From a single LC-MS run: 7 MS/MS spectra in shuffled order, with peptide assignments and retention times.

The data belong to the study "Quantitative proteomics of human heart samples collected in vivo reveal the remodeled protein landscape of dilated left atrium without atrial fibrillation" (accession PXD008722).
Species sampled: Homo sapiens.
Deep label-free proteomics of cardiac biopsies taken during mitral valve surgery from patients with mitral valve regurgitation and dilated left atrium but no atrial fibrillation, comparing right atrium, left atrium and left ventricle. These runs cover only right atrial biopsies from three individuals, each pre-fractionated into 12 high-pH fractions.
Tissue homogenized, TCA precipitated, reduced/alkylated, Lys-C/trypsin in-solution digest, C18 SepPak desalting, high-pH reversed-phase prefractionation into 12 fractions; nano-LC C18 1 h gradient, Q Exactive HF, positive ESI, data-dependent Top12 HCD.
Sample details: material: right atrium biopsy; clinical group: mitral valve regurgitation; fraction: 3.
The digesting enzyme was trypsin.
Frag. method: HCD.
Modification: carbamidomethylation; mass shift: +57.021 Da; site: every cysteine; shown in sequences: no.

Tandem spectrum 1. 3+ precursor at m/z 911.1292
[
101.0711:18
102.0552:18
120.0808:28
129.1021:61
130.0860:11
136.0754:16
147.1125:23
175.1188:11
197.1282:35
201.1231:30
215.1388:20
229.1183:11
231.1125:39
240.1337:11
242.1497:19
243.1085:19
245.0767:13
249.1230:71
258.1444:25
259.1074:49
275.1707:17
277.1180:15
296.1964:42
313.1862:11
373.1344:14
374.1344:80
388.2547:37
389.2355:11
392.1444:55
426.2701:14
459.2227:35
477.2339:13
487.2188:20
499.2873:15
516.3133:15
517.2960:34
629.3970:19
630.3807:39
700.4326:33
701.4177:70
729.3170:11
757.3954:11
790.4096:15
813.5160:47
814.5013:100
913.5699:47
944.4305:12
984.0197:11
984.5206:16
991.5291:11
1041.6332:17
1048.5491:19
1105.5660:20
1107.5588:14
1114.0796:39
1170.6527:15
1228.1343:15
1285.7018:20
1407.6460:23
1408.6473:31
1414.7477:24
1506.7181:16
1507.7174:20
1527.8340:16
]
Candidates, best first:
  EFDINQQNSKIEDEQVLALQ[Deamidated]LQK, very likely
Identified fragments: 101.0711 imm. Q; 102.0552 a1; 120.0808 imm. F; 129.1021 y1-18; 130.0860 y1-17; 147.1125 y1; 201.1231 internal DI-28; 229.1183 internal DI; 242.1497 internal LQ; 243.1085 internal NQ; 245.0767 internal ED; 249.1230 a2; 258.1444 y2-17; 259.1074 b2-18; 275.1707 y2; 277.1180 b2; 373.1344 internal DEQ; 374.1344 b3-18; 388.2547 y3; 392.1444 b3; 487.2188 b4-18; 499.2873 y4-18; 517.2960 y4; 630.3807 y5; 701.4177 y6; 729.3170 b6-18; 814.5013 y7; 913.5699 y8; 984.0197 y17-18^2; 984.5206 y17-17^2; 1041.6332 y9; 1048.5491 y18-17^2; 1105.5660 y19-17^2; 1114.0796 y19^2; 1228.1343 y21^2; 1285.7018 y11; 1414.7477 y12; 1527.8340 y13
Retention time: 52.9 min

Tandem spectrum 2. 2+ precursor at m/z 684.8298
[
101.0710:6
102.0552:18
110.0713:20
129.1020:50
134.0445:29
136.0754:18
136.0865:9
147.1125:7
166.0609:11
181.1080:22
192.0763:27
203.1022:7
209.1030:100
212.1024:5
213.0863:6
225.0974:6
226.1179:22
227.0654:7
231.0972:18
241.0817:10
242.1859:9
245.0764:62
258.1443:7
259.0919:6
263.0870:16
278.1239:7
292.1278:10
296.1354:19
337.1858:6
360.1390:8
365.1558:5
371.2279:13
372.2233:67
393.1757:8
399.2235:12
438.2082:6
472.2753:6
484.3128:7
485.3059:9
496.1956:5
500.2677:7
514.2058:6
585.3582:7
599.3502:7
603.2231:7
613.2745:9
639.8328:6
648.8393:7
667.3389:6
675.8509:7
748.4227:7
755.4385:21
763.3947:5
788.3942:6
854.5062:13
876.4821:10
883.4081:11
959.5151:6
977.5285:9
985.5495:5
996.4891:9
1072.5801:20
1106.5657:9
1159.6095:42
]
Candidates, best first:
  IKELTYQTEED, near certain
Identified fragments: 101.0710 imm. Q; 102.0552 imm. E; 134.0445 y1; 136.0754 imm. Y; 242.1859 b2; 245.0764 y2-18; 263.0870 y2; 360.1390 internal TEE; 371.2279 b3; 393.1757 internal TYQ; 472.2753 internal KELT; 484.3128 b4; 585.3582 b5; 603.2231 y5-18; 748.4227 b6; 876.4821 b7; 959.5151 b8-18; 977.5285 b8; 1106.5657 b9
Retention time: 25.2 min

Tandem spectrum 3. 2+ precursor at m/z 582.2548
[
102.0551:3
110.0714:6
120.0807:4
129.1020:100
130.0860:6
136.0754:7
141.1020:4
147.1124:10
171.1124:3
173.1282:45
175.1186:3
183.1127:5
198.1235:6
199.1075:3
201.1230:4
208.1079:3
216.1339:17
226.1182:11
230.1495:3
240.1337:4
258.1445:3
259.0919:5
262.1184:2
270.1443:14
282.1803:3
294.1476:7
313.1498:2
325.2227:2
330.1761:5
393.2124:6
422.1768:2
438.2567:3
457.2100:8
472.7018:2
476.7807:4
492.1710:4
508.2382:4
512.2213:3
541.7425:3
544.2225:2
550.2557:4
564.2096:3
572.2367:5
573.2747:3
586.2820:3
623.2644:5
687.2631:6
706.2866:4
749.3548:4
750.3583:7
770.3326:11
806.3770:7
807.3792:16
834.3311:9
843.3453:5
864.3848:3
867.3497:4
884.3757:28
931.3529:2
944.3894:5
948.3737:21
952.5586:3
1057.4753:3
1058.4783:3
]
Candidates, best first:
  SKNFDDYM[Oxidation]K, near certain
Identified fragments: 120.0807 imm. F; 129.1020 y1-18; 130.0860 y1-17; 136.0754 imm. Y; 147.1124 y1; 198.1235 b2-18; 199.1075 b2-17; 216.1339 b2; 230.1495 y2-64; 294.1476 y2; 313.1498 b3-17; 330.1761 b3; 393.2124 y3-64; 457.2100 y3; 492.1710 internal NFDD; 508.2382 y4-64; 550.2557 prec-64^2; 572.2367 y4; 623.2644 y5-64; 687.2631 y5; 770.3326 y6-64; 834.3311 y6; 884.3757 y7-64; 931.3529 y7-17; 948.3737 y7
Retention time: 12.0 min

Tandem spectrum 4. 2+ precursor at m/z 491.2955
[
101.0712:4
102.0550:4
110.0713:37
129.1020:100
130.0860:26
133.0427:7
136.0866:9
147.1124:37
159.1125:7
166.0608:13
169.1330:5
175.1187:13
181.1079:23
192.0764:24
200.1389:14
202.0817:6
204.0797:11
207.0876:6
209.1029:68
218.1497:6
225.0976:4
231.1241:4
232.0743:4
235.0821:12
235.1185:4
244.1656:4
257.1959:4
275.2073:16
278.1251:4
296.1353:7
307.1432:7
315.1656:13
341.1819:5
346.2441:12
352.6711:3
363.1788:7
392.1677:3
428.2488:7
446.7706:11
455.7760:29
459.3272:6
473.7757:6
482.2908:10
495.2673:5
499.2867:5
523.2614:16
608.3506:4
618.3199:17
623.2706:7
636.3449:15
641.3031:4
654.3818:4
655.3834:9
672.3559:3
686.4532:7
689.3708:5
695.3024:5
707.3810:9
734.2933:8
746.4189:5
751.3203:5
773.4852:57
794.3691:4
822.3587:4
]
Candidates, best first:
  AHSNLLAKK, near certain
Identified fragments: 110.0713 imm. H; 129.1020 y1-18; 130.0860 y1-17; 147.1124 y1; 181.1079 a2; 200.1389 internal AK; 202.0817 internal SN; 207.0876 internal HS-18; 209.1029 b2; 225.0976 internal HS; 257.1959 y2-18; 275.2073 y2; 278.1251 b3-18; 296.1353 b3; 315.1656 internal SNL; 346.2441 y3; 392.1677 b4-18; 428.2488 internal SNLL; 446.7706 y8-18^2; 455.7760 y8^2; 459.3272 y4; 482.2908 prec-18^2; 495.2673 a5; 523.2614 b5; 608.3506 a6; 636.3449 b6; 686.4532 y6; 689.3708 b7-18; 707.3810 b7; 773.4852 y7
Retention time: 6.2 min

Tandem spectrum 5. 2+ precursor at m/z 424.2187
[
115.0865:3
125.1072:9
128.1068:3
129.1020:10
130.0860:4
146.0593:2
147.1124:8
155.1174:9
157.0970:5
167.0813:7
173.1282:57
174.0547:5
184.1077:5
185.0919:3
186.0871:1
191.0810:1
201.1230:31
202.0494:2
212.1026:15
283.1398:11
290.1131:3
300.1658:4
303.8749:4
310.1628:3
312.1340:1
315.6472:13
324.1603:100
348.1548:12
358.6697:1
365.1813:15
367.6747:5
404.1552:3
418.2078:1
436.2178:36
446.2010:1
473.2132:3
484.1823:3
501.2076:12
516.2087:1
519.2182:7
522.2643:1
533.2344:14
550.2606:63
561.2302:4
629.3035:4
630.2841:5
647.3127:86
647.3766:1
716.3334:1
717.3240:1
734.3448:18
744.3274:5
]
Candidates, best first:
  LSPNAW[Dioxidation]K, very likely
Identified fragments: 129.1020 y1-18; 130.0860 y1-17; 147.1124 y1; 157.0970 internal SP-28; 167.0813 internal SP-18; 173.1282 a2; 184.1077 internal PN-28; 185.0919 internal SP; 186.0871 internal NA; 201.1230 b2; 212.1026 internal PN; 283.1398 internal PNA; 290.1131 internal AW[Dioxidation]; 315.6472 y5-17^2; 324.1603 y5^2; 348.1548 y2-17; 358.6697 y6-18^2; 365.1813 y2; 367.6747 y6^2; 404.1552 internal NAW[Dioxidation]; 418.2078 y3-18; 436.2178 y3; 501.2076 internal PNAW[Dioxidation]; 533.2344 y4-17; 550.2606 y4; 630.2841 y5-17; 647.3127 y5; 716.3334 y6-18; 717.3240 y6-17; 734.3448 y6
Retention time: 20.1 min

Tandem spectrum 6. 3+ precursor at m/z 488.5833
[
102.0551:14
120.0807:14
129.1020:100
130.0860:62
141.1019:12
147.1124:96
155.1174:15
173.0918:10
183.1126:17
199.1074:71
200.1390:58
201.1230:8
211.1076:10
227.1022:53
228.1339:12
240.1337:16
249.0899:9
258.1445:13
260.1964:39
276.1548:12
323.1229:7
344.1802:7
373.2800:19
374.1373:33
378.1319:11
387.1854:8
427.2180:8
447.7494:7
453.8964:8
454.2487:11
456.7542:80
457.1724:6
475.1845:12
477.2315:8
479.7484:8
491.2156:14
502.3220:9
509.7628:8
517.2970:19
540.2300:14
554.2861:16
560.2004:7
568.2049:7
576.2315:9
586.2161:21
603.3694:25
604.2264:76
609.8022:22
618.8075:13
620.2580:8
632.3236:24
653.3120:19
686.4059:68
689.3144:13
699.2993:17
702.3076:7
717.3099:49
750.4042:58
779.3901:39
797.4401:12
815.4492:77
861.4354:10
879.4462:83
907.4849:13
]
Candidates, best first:
  NLEAEKFDLQEK, near certain
Identified fragments: 102.0551 imm. E; 120.0807 imm. F; 129.1020 y1-18; 130.0860 y1-17; 147.1124 y1; 200.1390 a2; 211.1076 b2-17; 228.1339 b2; 258.1445 y2-18; 276.1548 y2; 387.1854 y3-17; 454.2487 y7^2; 509.7628 y8-18^2; 517.2970 y4; 540.2300 b5-17; 554.2861 y9^2; 609.8022 y10-18^2; 618.8075 y10^2; 632.3236 y5; 779.3901 y6; 907.4849 y7
Retention time: 29.9 min

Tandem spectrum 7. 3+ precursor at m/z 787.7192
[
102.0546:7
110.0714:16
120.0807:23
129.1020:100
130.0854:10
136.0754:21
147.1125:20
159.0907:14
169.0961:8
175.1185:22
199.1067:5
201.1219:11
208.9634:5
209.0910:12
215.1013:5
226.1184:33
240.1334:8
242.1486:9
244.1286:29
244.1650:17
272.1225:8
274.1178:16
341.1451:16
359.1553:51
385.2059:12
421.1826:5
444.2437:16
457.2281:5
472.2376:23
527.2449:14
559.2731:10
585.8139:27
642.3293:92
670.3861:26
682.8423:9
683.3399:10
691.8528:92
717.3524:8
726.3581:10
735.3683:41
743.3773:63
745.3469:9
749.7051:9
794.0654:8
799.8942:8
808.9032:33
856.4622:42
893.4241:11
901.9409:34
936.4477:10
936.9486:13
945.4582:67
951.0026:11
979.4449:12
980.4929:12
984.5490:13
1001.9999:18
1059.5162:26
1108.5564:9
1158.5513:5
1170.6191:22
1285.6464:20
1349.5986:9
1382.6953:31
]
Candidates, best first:
  DKDISWFSPN[Deamidated]GEKLTPNQQR, near certain
Identified fragments: 102.0546 imm. E; 120.0807 imm. F; 159.0907 imm. W; 175.1185 y1; 199.1067 internal TP; 201.1219 internal IS; 226.1184 b2-18; 244.1286 b2; 274.1178 internal SW; 341.1451 b3-18; 359.1553 b3; 421.1826 internal SWF; 444.2437 a4; 472.2376 b4; 527.2449 internal PN[Deamidated]GEK; 559.2731 b5; 585.8139 y10^2; 642.3293 y5; 682.8423 y12-18^2; 683.3399 y12-17^2; 691.8528 y12^2; 717.3524 a6; 726.3581 y6-17; 735.3683 y13^2; 743.3773 y6; 745.3469 b6; 799.8942 y14-18^2; 808.9032 y14^2; 856.4622 y7; 893.4241 y15-17^2; 901.9409 y15^2; 936.4477 y16-18^2; 936.9486 y16-17^2; 945.4582 y16^2; 979.4449 b8; 984.5490 y8; 1001.9999 y17^2; 1059.5162 y18^2; 1170.6191 y10; 1285.6464 y11; 1382.6953 y12
Retention time: 43.2 min